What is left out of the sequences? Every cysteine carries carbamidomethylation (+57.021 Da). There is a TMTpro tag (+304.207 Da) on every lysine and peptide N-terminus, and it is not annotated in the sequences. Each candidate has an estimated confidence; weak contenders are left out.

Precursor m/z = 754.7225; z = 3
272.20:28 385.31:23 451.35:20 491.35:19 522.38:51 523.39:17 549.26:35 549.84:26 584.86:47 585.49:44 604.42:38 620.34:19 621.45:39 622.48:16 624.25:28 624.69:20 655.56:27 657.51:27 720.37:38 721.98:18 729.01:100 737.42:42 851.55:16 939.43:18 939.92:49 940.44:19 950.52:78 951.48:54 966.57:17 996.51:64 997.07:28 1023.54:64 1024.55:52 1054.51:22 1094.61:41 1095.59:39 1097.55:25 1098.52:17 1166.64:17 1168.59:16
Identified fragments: 272.20 y2 +PR, 385.31 y3 +L, 522.38 y4 +H, 621.45 y5 +V, 851.55 y7 +VM, 966.57 y8 +D, 1023.54 y9 +G, 1094.61 y10 +A, 491.35 b1 +W, 604.42 b2 +L, 950.52 b5 +CAD, 1097.55 b6 +F, 1168.59 b7 +A, 620.34 b8++ +A, 939.92 b14++, 523.39 y4 iso1, 622.48 y5 iso1, 951.48 b5 iso1, 1024.55 y9 iso1, 1098.52 b6 iso1
Hits:
  WLCADFAAGDVMVHLPR (very strong)
Formula: C96[13C]7H157N25[15N]2O26S2
Share of listed intensity explained: 50%
Cleavages seen: 12 of 16
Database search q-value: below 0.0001

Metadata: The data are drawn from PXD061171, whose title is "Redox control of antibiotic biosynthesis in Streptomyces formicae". The sample is from Streptomyces formicae. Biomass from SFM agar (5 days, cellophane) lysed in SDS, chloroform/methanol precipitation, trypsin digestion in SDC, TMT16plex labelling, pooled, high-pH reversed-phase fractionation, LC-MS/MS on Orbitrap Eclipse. Experimental condition: material: whole-cell biomass; medium: SFM agar; time: 5 days growth. Proteolysis: trypsin. Spectra from Orbitrap Eclipse, fragmentation method CID. Fragment masses are of low resolution, good to about 0.5 m/z.